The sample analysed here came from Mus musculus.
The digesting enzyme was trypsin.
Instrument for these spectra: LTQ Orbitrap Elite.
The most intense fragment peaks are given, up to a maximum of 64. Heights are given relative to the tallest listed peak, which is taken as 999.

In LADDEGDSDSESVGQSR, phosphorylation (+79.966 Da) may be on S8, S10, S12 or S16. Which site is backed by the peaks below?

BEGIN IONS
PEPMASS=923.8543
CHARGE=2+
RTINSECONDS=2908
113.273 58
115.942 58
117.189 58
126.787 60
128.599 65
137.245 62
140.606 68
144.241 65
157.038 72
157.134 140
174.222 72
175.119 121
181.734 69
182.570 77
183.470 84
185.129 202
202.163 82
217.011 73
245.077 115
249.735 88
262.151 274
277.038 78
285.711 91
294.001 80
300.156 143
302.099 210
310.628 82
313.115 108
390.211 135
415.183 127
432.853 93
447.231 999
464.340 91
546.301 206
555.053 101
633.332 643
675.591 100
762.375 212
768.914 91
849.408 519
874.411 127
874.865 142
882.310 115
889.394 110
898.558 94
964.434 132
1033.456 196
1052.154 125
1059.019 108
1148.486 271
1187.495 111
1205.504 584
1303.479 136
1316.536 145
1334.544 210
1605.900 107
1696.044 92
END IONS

The peptide is LADDEGDS(ph)DSESVGQSR; the site is S8. The assignment to S8 agrees with y(8) at 849.408 and y(9) at 964.434, while the assignment to S10 does not. y(6) at 633.332, y(7) at 762.375 and y(8) at 849.408 will fit S8 but will not fit S12. The site that agrees with y(4) at 447.231, y(6) at 633.332 and y(8) at 849.408 is S8 and not S16.

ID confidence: very high, 99%
Peak annotations: 157.134 a(2) | 175.119 y(1) | 185.129 b(2) | 245.077 DE internal | 262.151 y(2) | 300.156 b(3) | 302.099 ADD internal | 390.211 y(3) | 415.183 b(4) | 447.231 y(4) | 546.301 y(5) | 633.332 y(6) | 762.375 y(7) | 849.408 y(8) | 874.865 precursor-H3PO4++ | 964.434 y(9) | 1033.456 y(10)-H3PO4 | 1148.486 y(11)-H3PO4 | 1205.504 y(12)-H3PO4 | 1303.479 y(12) | 1334.544 y(13)-H3PO4